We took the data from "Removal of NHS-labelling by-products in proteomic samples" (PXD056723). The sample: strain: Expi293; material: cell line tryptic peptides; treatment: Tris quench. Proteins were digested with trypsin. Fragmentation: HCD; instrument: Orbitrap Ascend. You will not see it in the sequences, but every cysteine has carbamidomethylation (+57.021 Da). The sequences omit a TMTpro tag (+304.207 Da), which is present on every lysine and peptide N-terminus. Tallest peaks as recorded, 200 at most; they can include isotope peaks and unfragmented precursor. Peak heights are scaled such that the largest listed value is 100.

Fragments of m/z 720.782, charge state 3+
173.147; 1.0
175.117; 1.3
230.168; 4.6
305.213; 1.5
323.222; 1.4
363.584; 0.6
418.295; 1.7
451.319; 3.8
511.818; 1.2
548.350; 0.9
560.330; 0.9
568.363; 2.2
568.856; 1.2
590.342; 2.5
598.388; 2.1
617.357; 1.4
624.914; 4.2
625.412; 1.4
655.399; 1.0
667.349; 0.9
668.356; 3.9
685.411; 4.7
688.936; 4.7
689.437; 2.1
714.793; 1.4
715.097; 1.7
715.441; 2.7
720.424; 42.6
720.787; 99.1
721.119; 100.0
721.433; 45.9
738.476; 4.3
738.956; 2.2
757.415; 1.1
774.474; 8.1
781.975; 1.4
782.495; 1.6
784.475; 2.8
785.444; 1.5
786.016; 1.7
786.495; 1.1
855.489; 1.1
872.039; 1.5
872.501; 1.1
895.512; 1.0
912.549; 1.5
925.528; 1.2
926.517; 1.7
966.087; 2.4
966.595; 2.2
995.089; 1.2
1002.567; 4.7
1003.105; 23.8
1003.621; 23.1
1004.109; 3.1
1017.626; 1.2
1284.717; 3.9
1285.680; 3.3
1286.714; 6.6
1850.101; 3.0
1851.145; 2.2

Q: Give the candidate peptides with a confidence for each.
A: LGDKILQVSFK, 99%

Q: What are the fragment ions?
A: 721.119 = prec^3 13C, 720.787 = prec^3, 688.936 = b7^2, 685.411 = y3, 738.476 = b8^2, 624.914 = b6^2, 451.319 = y1, 784.475 = y4, 590.342 = b3, 568.363 = b5^2, 689.437 = b7^2 13C, 598.388 = y2, 786.016 = y8^2, 418.295 = b1, 872.039 = y10^2, 305.213 = cleaved tag, 912.549 = y5, 714.793 = prec-H2O^3, 625.412 = b6^2 13C, 781.975 = b9^2, 511.818 = b4^2, 895.512 = y5-NH3

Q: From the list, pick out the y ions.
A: y1, y2, y3, y4, y5, y8 and y10.

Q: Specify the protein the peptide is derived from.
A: ELAV-like protein 1 (ELAVL1, Q15717, Homo sapiens), residues 310 to 320; the same sequence is also encoded elsewhere (other genes: 1).

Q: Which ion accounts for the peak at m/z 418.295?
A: m/z 418.295 is due to b1, that is, the first residue (L), charge 1+.